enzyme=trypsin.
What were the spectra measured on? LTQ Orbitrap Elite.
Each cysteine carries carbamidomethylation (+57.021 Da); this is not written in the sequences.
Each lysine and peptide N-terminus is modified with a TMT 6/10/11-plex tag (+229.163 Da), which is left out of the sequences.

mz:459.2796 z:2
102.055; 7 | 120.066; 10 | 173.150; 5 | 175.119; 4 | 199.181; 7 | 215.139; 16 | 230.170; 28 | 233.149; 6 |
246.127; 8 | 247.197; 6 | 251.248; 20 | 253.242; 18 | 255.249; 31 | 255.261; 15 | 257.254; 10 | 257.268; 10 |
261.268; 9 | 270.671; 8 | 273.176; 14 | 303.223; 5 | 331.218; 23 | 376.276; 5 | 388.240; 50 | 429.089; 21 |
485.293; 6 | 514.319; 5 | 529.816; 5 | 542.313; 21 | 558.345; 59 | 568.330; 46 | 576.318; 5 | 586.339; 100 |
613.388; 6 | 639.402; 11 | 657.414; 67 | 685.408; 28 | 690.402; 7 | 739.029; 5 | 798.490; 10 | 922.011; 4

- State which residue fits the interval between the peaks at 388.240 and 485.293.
  That is a gap of 97.053, so it matches proline (P) (residue mass 97.053).

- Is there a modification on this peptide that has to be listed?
  None to report.

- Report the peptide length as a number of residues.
  7 residues long.

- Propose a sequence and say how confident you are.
  TGPTVIT
Match probability: 98%

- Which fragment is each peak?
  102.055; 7 [y1-18] | 120.066; 10 [y1] | 173.150; 5 [unknown] | 175.119; 4 [unknown] | 199.181; 7 [unknown] | 215.139; 16 [y2-18] | 230.170; 28 [whole tag] | 233.149; 6 [y2] |
246.127; 8 [unknown] | 247.197; 6 [unknown] | 251.248; 20 [unknown] | 253.242; 18 [unknown] | 255.249; 31 [unknown] | 255.261; 15 [unknown] | 257.254; 10 [unknown] | 257.268; 10 [unknown] |
261.268; 9 [unknown] | 270.671; 8 [unknown] | 273.176; 14 [unknown] | 303.223; 5 [a1] | 331.218; 23 [b1] | 376.276; 5 [unknown] | 388.240; 50 [b2] | 429.089; 21 [unknown] |
485.293; 6 [b3] | 514.319; 5 [unknown] | 529.816; 5 [unknown] | 542.313; 21 [unknown] | 558.345; 59 [a4] | 568.330; 46 [b4-18] | 576.318; 5 [unknown] | 586.339; 100 [b4] |
613.388; 6 [unknown] | 639.402; 11 [unknown] | 657.414; 67 [a5] | 685.408; 28 [b5] | 690.402; 7 [unknown] | 739.029; 5 [unknown] | 798.490; 10 [b6] | 922.011; 4 [unknown]

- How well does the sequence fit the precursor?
  m/z (calc) = 459.2789; error = +1.5 ppm.